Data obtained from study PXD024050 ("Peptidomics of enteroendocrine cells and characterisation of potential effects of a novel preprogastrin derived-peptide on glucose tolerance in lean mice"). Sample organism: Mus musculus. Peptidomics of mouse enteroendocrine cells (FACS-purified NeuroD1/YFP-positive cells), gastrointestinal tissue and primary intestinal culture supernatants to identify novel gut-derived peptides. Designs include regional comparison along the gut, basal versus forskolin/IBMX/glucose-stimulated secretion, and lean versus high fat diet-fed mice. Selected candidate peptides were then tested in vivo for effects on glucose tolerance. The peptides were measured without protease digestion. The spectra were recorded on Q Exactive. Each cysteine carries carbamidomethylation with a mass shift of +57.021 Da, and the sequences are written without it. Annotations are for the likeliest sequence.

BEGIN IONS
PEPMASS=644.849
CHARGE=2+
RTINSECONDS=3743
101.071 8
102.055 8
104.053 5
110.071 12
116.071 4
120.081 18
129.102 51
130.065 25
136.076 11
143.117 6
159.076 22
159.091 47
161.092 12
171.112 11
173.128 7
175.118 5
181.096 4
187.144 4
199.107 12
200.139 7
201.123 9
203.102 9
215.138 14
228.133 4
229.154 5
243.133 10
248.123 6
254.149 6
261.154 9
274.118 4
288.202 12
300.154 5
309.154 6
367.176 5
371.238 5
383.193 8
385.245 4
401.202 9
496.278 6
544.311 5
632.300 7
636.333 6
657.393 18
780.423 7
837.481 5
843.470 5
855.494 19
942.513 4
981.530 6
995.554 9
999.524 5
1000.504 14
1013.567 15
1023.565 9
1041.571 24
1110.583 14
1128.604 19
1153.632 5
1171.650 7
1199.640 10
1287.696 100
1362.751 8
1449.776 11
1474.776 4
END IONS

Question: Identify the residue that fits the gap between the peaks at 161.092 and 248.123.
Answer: The residue matching the gap of 87.031 is serine (S), residue mass 87.032.

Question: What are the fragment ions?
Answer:
| m/z | ion |
|---|---|
| 159.091 | imm. W |
| 1041.571 | b9+ |
| 1128.604 | b10+ |
| 855.494 | b8+ |
| 657.393 | b6+ |
| 1110.583 | b10-H2O+ |
| 161.092 | y2+ |
| 1199.640 | b11+ |
| 1023.565 | b9-H2O+ |
| 200.139 | b2+ |
| 632.300 | y6+ |
| 1171.650 | a11+ |
| 636.333 | precursor-NH3++ |
| 248.123 | y3+ |
| 544.311 | b5+ |
| 837.481 | b8-H2O+ |

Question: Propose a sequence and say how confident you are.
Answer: KAKTDLPTWSAA
P(correct): 99%
Could also be: n/a

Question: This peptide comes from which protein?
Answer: Triokinase/FMN cyclase (Tkfc, Q8VC30), residues 463 to 474.

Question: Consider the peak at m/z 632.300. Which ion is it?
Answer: The peak at m/z 632.300 is the ion y6+, which here means the last 6 residues (PTWSAA), charge 1+.

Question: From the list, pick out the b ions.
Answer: b2, b5, b6, b8, b9, b10 and b11.

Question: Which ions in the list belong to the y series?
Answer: y2, y3 and y6.